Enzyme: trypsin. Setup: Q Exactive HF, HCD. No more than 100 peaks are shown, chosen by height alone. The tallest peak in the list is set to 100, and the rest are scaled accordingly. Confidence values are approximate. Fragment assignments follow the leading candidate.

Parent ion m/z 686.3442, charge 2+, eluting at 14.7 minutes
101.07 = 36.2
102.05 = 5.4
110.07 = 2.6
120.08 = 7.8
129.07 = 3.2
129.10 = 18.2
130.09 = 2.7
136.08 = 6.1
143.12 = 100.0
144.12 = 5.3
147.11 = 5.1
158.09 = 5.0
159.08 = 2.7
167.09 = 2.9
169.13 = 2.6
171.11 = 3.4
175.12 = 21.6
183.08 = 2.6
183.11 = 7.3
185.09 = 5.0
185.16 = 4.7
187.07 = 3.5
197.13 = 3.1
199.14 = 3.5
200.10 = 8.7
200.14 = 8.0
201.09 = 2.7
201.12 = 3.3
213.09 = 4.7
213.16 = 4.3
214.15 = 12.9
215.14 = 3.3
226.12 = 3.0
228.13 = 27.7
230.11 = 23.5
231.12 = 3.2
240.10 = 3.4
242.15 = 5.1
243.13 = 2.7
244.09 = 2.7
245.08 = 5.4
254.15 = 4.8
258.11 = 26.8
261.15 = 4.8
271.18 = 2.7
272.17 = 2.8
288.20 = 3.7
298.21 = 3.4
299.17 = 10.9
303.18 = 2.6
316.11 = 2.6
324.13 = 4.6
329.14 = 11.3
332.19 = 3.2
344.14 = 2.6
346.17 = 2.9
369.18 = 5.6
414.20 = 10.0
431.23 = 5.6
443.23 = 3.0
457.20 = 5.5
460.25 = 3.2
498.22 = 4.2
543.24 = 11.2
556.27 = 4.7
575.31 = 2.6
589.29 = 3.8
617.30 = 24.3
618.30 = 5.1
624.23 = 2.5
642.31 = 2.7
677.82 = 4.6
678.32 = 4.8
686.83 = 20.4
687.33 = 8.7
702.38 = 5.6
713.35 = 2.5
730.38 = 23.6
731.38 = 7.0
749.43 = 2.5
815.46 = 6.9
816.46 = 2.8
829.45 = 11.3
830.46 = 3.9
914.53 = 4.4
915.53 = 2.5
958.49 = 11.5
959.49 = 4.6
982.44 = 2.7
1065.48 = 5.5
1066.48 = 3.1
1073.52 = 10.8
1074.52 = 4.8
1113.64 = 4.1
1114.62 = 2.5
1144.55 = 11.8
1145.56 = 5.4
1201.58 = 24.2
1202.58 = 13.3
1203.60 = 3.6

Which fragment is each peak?
mz,ion
175.12,y1 +R
303.18,y2 +Q
431.23,y3 +Q
617.30,y5 +GE
730.38,y6 +L
829.45,y7 +V
958.49,y8 +E
1073.52,y9 +D
1144.55,y10 +A
1201.58,y11 +G
171.11,b1 +(cam)-I
228.13,b2 +G
299.17,b3 +A
414.20,b4 +D
543.24,b5 +E
642.31,b6 +V
158.09,y1-NH3
713.35,y6-NH3
143.12,a1
200.14,a2
271.18,a3
677.82,precursor-NH3++
129.07,internal GA
159.08,internal AD-CO
185.16,internal VL-CO
187.07,internal AD
213.16,internal VL
230.11,internal EQ-CO
240.10,internal EQ-H2O
244.09,internal GAD
245.08,internal DE
258.11,internal EQ
316.11,internal ADE
344.14,internal DEV
101.07,Q immonium
102.05,E immonium
144.12,a1 isotope
231.12,internal EQ-CO isotope
618.30,y5 isotope
678.32,precursor-NH3++ isotope
731.38,y6 isotope
830.46,y7 isotope
1074.52,y9 isotope
1145.56,y10 isotope
1202.58,y11 isotope

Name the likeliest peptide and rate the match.
- (cam)-IGADEVLGEQQR	85%

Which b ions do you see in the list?
b1, b2, b3, b4, b5 and b6.